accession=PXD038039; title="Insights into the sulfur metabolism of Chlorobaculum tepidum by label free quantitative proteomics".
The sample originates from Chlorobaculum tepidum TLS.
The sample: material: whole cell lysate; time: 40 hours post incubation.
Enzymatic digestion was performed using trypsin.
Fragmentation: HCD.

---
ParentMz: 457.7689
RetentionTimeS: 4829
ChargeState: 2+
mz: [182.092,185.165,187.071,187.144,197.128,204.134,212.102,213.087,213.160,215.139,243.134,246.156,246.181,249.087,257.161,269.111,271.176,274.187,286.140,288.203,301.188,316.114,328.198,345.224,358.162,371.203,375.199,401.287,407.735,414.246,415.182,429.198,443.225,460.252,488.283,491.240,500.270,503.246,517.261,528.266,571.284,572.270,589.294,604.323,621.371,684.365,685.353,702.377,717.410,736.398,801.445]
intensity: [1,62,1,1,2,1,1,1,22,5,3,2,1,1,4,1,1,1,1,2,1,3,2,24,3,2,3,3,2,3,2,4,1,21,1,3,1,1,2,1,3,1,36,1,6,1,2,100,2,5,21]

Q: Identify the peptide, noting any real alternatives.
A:
1) IVIEDAVR [99%]

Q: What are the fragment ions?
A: [(185.165, "a2"), (187.071, "internal DA"), (213.160, "b2"), (215.139, "internal IE-CO"), (243.134, "internal IE"), (257.161, "y2-NH3"), (274.187, "y2"), (286.140, "internal DAV"), (316.114, "internal EDA"), (328.198, "y3-NH3"), (345.224, "y3"), (358.162, "internal IED"), (415.182, "internal EDAV"), (429.198, "internal IEDA"), (443.225, "y4-NH3"), (460.252, "y4"), (571.284, "y5-H2O"), (572.270, "y5-NH3"), (589.294, "y5"), (684.365, "y6-H2O"), (685.353, "y6-NH3"), (702.377, "y6"), (801.445, "y7")]

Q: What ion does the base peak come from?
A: mz=702.377; ion=y6; description=the last 6 residues (IEDAVR), charge 1+

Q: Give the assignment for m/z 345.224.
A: That peak, m/z 345.224, is y3: the last 3 residues (AVR), charge 1+.

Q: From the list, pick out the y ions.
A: y2, y3, y4, y5, y6 and y7.

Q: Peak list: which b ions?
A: b2.